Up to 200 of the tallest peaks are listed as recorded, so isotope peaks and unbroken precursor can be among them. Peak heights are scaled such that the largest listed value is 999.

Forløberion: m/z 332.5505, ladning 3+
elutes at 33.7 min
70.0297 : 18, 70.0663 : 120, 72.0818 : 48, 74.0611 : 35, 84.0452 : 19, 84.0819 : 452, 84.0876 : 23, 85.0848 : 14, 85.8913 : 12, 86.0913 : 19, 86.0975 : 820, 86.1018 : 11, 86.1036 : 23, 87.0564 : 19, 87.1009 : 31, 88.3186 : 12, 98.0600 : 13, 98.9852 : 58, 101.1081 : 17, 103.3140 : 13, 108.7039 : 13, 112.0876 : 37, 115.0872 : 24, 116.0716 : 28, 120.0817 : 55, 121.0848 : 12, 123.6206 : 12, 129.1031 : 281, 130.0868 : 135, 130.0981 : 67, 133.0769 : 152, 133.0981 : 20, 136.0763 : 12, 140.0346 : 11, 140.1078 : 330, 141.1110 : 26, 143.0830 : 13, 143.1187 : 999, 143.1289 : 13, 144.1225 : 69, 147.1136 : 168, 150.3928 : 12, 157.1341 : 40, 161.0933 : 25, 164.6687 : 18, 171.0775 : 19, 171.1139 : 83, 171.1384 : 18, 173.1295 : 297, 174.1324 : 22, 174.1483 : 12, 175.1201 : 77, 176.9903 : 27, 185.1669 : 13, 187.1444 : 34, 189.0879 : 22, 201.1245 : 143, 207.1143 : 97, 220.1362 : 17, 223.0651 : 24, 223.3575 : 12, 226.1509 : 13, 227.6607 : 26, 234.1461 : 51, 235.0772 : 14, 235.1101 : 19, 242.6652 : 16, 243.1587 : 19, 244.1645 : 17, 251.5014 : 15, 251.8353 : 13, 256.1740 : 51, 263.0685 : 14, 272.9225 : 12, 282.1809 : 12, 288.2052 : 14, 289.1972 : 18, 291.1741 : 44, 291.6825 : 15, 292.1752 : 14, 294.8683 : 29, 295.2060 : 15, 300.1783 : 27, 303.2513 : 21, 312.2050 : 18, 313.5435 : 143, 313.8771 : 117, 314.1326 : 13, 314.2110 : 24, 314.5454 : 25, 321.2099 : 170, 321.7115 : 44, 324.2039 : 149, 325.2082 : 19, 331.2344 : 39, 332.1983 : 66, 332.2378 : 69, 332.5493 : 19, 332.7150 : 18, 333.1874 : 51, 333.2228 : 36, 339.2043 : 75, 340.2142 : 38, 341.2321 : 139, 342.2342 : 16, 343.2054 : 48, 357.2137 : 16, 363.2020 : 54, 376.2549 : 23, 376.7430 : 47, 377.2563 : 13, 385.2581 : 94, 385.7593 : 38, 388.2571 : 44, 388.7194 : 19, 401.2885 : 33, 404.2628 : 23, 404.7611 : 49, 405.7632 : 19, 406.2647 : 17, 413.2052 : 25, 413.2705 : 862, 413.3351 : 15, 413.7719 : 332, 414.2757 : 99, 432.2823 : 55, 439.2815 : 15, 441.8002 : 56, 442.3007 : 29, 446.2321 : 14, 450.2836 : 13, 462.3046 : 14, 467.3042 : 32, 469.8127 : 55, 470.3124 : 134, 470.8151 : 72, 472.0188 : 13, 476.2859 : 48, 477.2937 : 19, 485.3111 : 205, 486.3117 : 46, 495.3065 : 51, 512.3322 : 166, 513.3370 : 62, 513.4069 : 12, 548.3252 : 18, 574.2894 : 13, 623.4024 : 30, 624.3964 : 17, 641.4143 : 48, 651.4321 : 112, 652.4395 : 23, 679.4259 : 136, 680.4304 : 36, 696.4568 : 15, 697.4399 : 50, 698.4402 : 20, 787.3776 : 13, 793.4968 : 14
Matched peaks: y1 (147.1136), y1(2+) (74.0611), y3 (388.2571), y4 (485.3111), y4(2+) (243.1587), y5 (641.4143), y5(2+) (321.2099), y6(2+) (413.2705), y7(2+) (469.8127), y7(3+) (313.5435), b2 (171.1139), b4(2+) (256.1740), y1-H2O (129.1031), y1-NH3 (130.0868), y6-NH3(2+) (404.7611), b6-H2O(2+) (324.2039), a2 (143.1187), prec(3+) (332.5493), internal PGK[+56.0262] (339.2043), internal K[+56.0262]R (341.2321), internal K[+56.0262]RPG (495.3065), imm P (70.0663), imm K-NH3 (84.0819), imm L/I (86.0975), imm K (101.1081), imm R-NH3 (112.0876), imm K-NH3 13C (85.0848), a2 13C (144.1225), y7(3+) 13C (313.8771), y7(3+) 13C2 (314.2110), y7(3+) 13C3 (314.5454), y5(2+) 13C (321.7115), internal K[+56.0262]R 13C (342.2342), y6(2+) 13C (413.7719), y6(2+) 13C2 (414.2757), y4 13C (486.3117)
Best candidate: GLK[+56.0262]RPGK[+56.0262]K, probability 0.90
Molecular formula: C45H82N14O11
Intensity explained: 57%
Backbone bonds with an ion: 6 of 7
From protein: Probable rRNA-processing protein EBP2 (EBNA1BP2, Q99848)
Residues: 280-287
Residues whose order the peaks leave open: G6-K7

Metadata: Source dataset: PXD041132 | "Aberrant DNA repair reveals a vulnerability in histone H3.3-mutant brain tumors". Derived from Homo sapiens. Sample details: strain: U2OS; material: cells (histone gel bands from total extract). Digestion was done with trypsin. For these measurements the instrument was Q Exactive HF and fragmentation was done by HCD.